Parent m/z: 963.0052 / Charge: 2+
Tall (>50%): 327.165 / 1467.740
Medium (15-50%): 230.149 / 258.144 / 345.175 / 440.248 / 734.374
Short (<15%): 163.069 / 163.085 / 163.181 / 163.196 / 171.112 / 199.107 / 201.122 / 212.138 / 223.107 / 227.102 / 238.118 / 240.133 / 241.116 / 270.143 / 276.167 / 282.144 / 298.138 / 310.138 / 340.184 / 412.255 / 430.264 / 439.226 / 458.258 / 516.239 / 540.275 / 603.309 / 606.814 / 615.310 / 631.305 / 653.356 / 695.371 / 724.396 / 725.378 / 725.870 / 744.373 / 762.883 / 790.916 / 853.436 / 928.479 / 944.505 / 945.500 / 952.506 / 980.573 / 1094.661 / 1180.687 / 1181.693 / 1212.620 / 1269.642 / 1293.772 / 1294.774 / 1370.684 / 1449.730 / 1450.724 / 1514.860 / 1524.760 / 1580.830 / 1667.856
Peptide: [Carbamidomethyl]-SLSLPTGPYVEALTYTR
Chance of being right: 70%
Runners-up: nothing close
Measured neutral mass: 1923.996 Da
Marked peaks: 276.167 = y2; 439.226 = y3; 540.275 = y4; 653.356 = y5; 724.396 = y6; 853.436 = y7; 952.506 = y8; 1212.620 = y10; 606.814 = y10++; 1269.642 = y11; 1370.684 = y12; 1467.740 = y13; 734.374 = y13++; 1580.830 = y14; 790.916 = y14++; 1667.856 = y15; 258.144 = b2; 345.175 = b3; 458.258 = b4; 1449.730 = y13-H2O; 1450.724 = y13-NH3; 240.133 = b2-H2O; 327.165 = b3-H2O; 440.248 = b4-H2O; 695.371 = b7-H2O; 230.149 = a2; 430.264 = a4; 171.112 = internal PT-CO; 199.107 = internal PT; 201.122 = internal LS; 516.239 = internal PTGPY; 615.310 = internal PTGPYV

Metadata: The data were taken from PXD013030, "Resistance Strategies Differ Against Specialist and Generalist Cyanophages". Recorded for this sample: organism: Synechococcus; treatment: cyanophage infection. Protease: trypsin. Acquisition: HCD on Q Exactive.